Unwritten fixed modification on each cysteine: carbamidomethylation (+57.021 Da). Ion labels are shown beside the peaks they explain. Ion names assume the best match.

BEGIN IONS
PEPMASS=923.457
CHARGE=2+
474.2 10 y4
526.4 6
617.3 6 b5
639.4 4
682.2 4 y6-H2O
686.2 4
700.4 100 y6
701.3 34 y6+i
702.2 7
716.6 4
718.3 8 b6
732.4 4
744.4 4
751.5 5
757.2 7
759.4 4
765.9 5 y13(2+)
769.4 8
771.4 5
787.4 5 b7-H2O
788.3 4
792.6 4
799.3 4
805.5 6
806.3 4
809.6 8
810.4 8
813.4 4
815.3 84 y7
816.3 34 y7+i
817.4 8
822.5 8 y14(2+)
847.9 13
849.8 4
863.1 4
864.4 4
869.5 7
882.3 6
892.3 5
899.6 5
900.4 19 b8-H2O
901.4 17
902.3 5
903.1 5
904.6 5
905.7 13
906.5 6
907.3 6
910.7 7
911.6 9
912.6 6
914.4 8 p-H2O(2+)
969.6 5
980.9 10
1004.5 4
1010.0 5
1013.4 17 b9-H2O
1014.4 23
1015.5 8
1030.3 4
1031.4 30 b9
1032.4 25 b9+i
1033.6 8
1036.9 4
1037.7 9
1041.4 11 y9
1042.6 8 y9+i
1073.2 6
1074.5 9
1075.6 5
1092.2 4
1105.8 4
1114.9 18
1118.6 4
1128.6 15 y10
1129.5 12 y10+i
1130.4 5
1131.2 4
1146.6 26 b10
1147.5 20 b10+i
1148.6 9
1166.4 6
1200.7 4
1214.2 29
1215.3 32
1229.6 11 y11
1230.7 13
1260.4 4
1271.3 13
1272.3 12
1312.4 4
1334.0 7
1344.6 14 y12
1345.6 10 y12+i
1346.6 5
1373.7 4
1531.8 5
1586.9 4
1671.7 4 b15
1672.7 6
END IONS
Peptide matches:
  AMLWDTSLLDPEEGIR	99%
Modified residues: none; Formula: C81H128N20O27S; Calculated monoisotopic mass: 1844.8978 Da; Explained intensity: 50%; Protein match: Citrate synthase (KP509_34G074100, A0A8T2QLN8); Position in protein: 79-94; Precursor neutral mass: 1844.899 Da; Order taken from the database: A1-M2, P11-E12, E13-I15

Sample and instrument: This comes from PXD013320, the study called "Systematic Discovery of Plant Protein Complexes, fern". Source organism: Ceratopteris richardii. Conditions of this sample: run type: fraction series; material: frond extract; extract: native extract, size exclusion chromatography. The enzyme used for digestion was trypsin. MS/MS acquired on Orbitrap Fusion. Fragment tolerance: 0.5 m/z.